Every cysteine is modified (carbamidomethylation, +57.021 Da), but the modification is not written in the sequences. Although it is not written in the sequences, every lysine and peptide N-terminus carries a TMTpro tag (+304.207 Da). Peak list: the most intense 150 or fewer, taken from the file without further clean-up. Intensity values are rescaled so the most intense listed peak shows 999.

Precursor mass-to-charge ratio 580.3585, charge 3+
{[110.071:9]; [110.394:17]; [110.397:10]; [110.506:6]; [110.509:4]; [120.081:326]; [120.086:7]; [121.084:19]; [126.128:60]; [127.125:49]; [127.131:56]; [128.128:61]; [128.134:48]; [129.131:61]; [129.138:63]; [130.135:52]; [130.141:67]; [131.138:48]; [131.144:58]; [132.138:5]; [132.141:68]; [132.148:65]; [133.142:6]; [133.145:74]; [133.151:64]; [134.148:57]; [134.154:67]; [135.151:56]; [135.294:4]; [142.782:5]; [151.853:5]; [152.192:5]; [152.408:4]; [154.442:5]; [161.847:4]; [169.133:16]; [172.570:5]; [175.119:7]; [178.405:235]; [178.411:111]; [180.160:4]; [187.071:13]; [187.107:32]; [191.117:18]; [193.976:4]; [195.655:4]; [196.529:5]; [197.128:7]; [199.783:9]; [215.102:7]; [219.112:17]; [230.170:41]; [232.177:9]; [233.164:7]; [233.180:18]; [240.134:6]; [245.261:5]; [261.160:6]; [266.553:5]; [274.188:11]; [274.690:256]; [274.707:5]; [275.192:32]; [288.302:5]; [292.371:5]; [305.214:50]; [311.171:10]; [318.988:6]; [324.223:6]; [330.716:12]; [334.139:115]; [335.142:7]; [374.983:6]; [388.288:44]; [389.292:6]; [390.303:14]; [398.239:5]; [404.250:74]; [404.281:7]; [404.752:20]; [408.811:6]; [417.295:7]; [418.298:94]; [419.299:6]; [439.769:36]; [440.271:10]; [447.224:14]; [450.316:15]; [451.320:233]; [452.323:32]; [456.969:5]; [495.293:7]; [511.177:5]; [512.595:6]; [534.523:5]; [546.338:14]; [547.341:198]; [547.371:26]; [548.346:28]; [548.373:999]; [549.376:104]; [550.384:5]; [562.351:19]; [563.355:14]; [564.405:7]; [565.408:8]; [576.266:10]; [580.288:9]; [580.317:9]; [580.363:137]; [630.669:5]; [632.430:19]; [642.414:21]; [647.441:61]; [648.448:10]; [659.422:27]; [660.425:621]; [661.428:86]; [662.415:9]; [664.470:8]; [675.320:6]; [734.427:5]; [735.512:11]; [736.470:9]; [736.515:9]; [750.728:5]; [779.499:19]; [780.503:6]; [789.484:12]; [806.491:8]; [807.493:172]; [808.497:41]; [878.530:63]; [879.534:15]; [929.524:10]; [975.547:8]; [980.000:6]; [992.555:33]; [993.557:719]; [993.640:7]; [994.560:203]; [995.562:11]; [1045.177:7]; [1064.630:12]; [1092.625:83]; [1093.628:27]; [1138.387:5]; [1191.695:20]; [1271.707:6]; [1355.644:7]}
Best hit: IELFADVVPK
Estimated probability: 99%
Modified residues: only the fixed ones
Monoisotopic mass: 1738.0526 Da
Precursor error: +0.6 ppm
Bond coverage: 9 of 9
Protein: Peptidyl-prolyl cis-trans isomerase H (PPIH, O43447)
Position in protein: 29-38
Protein's organism: Homo sapiens
Residues whose order the peaks leave open: none
Peaks accounted for: 451.320 [y1] | 548.373 [y2] | 274.690 [y2^2+] | 647.441 [y3] | 324.223 [y3^2+] | 418.298 [b1] | 547.341 [b2] | 660.425 [b3] | 807.493 [b4] | 878.530 [b5] | 993.557 [b6] | 1092.625 [b7] | 1191.695 [b8] | 642.414 [b3-18] | 789.484 [b4-18] | 975.547 [b6-18] | 390.303 [a1] | 632.430 [a3] | 779.499 [a4] | 1064.630 [a7] | 169.133 [internal-VP-28] | 187.071 [internal-AD] | 187.107 [internal-DV-28] | 191.117 [internal-FA-28] | 197.128 [internal-VP] | 215.102 [internal-DV] | 219.112 [internal-FA] | 233.164 [internal-LF-28] | 261.160 [internal-LF] | 334.139 [internal-FAD] | 447.224 [internal-LFAD] | 120.081 [immonium F] | 305.214 [cleaved tag] | 126.128 [reporter] | 127.125 [reporter] | 127.131 [reporter] | 128.128 [reporter] | 128.134 [reporter] | 129.131 [reporter] | 129.138 [reporter] | 130.135 [reporter] | 130.141 [reporter] | 131.138 [reporter] | 131.144 [reporter] | 132.138 [reporter] | 132.141 [reporter] | 132.148 [reporter] | 133.142 [reporter] | 133.145 [reporter] | 133.151 [reporter] | 134.148 [reporter] | 134.154 [reporter] | 135.151 [reporter] | 121.084 [immonium F isotope] | 275.192 [y2^2+ isotope] | 335.142 [internal-FAD isotope] | 419.299 [b1 isotope] | 452.323 [y1 isotope] | 548.346 [b2 isotope] | 549.376 [y2 isotope] | 550.384 [y2 2nd isotope] | 648.448 [y3 isotope] | 661.428 [b3 isotope] | 780.503 [a4 isotope] | 808.497 [b4 isotope] | 879.534 [b5 isotope] | 994.560 [b6 isotope] | 995.562 [b6 2nd isotope] | 1093.628 [b7 isotope]

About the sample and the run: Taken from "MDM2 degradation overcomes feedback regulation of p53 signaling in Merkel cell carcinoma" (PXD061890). Taxon: Homo sapiens. Enzymatic digestion was performed using trypsin. Fragmentation by HCD; spectra measured on Orbitrap Fusion Lumos.